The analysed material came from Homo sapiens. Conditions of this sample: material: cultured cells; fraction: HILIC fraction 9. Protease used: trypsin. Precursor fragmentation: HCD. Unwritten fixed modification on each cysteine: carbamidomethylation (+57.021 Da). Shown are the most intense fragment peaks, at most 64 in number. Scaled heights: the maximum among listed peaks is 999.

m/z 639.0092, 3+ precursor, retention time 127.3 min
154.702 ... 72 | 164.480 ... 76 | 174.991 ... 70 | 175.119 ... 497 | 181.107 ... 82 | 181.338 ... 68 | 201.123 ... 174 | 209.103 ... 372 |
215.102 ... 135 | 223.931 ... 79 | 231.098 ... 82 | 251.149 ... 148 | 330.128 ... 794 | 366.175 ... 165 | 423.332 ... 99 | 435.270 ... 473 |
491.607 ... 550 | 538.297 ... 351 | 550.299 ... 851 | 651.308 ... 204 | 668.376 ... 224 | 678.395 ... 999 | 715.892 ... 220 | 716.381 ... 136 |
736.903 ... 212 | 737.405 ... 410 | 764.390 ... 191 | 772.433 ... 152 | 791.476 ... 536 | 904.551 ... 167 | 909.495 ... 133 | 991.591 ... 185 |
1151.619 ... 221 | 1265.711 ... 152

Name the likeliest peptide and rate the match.
- VDDIHAICSLLKDFLR	0.99

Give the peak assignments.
{"175.119": "y1", "435.270": "y3", "550.299": "y4", "678.395": "y5", "791.476": "y6", "904.551": "y7", "991.591": "y8", "1151.619": "y9", "668.376": "y11 2+", "736.903": "y12 2+", "215.102": "b2", "330.128": "b3", "651.308": "b6", "764.390": "b7", "181.107": "int. HA-CO", "201.123": "int. SL", "209.103": "int. HA", "251.149": "int. IH", "366.175": "int. DIH"}

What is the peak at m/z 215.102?
m/z 215.102 is b2: the first 2 residues (VD), charge 1+.

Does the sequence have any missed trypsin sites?
Missed after K12; count 1.